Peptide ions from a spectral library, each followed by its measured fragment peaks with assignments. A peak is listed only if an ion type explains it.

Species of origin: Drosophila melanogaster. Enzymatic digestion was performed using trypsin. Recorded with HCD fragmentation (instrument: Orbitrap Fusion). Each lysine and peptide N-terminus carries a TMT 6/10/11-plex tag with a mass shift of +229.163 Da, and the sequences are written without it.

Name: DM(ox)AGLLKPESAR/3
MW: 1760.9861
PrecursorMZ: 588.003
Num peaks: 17
158.0923 2 y1-NH3
175.1188 10 y1
230.1698 19 tag ion
317.2016 12 a1
333.1874 6 y3
345.1964 5 b1
542.2559 3 y5-NH3
556.2926 3 b4-CH4SO
559.2828 9 y5
566.6690 100 prec-CH4SO+++
602.3612 4 b7++
620.2907 1 b4
635.8865 7 y10++
669.3761 4 b5-CH4SO
733.3735 1 b5
782.4604 2 b6-CH4SO
916.5402 2 y6
Estimated probability: 0.99

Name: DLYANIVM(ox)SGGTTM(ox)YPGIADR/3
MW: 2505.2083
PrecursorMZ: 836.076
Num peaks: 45
136.0756 3 imm(Y)
155.0813 2 int PG
158.0922 2 y1-NH3
175.1188 18 y1
186.0871 3 int AN
230.1698 8 tag ion
235.0742 3 int M(ox)S
247.1107 2 int VM(ox)
249.0900 2 int TM(ox)
268.1651 2 int PGI
290.1453 3 y2
339.2020 2 int PGIA
345.1964 9 b1
361.1823 9 y3
430.2854 4 a2
454.2286 3 int PGIAD
458.2803 14 b2
474.2666 2 y4
531.2875 5 y5
593.3485 4 a3
611.3129 5 y6-NH3
621.3436 29 b3
628.3403 37 y6
664.3854 2 a4
692.3805 31 b4
778.4285 9 a5
791.4034 14 y7
806.4235 100 b5
874.4412 6 y8-CH4SO
891.5128 8 a6
919.5074 34 b6
938.4389 3 y8
975.4882 7 y9-CH4SO
1018.5756 14 b7
1039.4865 3 y9
1076.5355 3 y10-CH4SO
1133.5566 5 y11-CH4SO
1165.6115 2 b8
1190.5781 7 y12-CH4SO
1254.5757 2 y12
1277.6100 10 y13-CH4SO
1341.6090 3 y13
1342.6178 3 y13 iso1
1424.6438 3 y14-CH4SO
1425.6477 3 y14-CH4SO iso1
Estimated probability: 0.99

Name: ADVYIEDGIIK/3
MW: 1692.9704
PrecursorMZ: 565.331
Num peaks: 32
136.0759 13 imm(Y)
215.1391 2 int IE-CO
227.0665 7 int ED-H2O
230.1703 11 tag ion
243.1340 3 int IE
245.0769 3 int ED
273.2125 1 a1
284.0878 3 int EDG-H2O
286.1398 1 int DGI
301.2074 3 b1
302.0984 3 int EDG
358.1610 4 int IED
359.2492 1 y1-NH3
376.2757 63 y1
416.2344 31 b2
487.3084 5 a3
489.3598 100 y2
515.3029 49 b3
602.4446 7 y3
650.3721 12 a4
659.4664 16 y4
678.3666 99 b4
756.4828 1 y5-H2O
763.4563 5 a5
774.4936 11 y5
791.4513 29 b5
885.5260 3 y6-H2O
892.4995 1 a6
903.5365 5 y6
920.4943 7 b6
1035.5212 9 b7
1092.5425 21 b8
Estimated probability: 0.99

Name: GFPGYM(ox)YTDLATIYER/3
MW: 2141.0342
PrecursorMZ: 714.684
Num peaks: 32
120.0807 9 imm(F)
136.0756 100 imm(Y)
175.1187 26 y1
201.1230 4 int DL-CO
229.1180 4 int DL
230.1697 38 tag ion
247.1072 9 int YT-H2O
265.1176 7 int YT
283.1105 8 int YM(ox)-CO
287.1344 6 y2-NH3
287.1910 11 b1
293.1125 6 int YE
304.1609 5 y2
311.1054 6 int YM(ox)
401.2024 4 int TDLA
406.2642 20 a2
434.2591 53 b2
450.1974 12 y3-NH3
467.2234 17 y3
560.3387 5 a4
580.3073 13 y4
588.3332 97 b4
681.3552 31 y5
723.4014 46 a5
751.3961 89 b5
834.4329 14 b6-CH4SO
865.4768 33 y7
898.4321 27 b6
980.5026 28 y8
1081.5503 23 y9
1244.6124 12 y10
1245.6152 16 y10 iso1
Estimated probability: 0.99